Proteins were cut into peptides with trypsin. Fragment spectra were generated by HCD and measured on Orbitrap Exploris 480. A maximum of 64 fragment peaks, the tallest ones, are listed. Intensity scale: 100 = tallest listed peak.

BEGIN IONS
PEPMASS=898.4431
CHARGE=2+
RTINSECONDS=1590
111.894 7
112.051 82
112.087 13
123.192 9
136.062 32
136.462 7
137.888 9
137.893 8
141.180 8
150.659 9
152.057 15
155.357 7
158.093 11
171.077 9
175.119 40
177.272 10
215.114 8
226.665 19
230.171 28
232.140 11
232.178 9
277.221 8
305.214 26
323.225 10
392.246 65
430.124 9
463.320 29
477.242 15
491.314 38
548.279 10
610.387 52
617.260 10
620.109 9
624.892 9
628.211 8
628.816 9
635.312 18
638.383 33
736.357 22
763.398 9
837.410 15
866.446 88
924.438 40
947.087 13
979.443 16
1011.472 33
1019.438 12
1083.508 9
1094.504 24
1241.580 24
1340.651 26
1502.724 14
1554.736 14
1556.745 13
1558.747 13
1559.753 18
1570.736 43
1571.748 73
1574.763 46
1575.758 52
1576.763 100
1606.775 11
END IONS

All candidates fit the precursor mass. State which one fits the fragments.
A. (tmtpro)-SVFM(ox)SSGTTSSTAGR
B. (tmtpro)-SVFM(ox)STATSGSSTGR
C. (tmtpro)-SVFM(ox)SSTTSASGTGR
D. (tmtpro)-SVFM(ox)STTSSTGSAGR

C. b and y ions matched: 8 for A, 7 for B, 12 for C and 9 for D.

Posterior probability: 99%
Peak annotations: [(112.087, "Imm-R-NH3"), (158.093, "y1-NH3"), (175.119, "y1"), (215.114, "y2-NH3"), (232.140, "y2"), (305.214, "tag ion"), (392.246, "b1"), (463.320, "a2"), (477.242, "y5"), (491.314, "b2"), (548.279, "y6"), (610.387, "a3"), (635.312, "y7"), (638.383, "b3"), (736.357, "y8"), (837.410, "y9"), (866.446, "p-CH4SO²⁺"), (924.438, "y10"), (1011.472, "y11"), (1094.504, "y12-CH4SO"), (1241.580, "y13-CH4SO"), (1340.651, "y14-CH4SO")]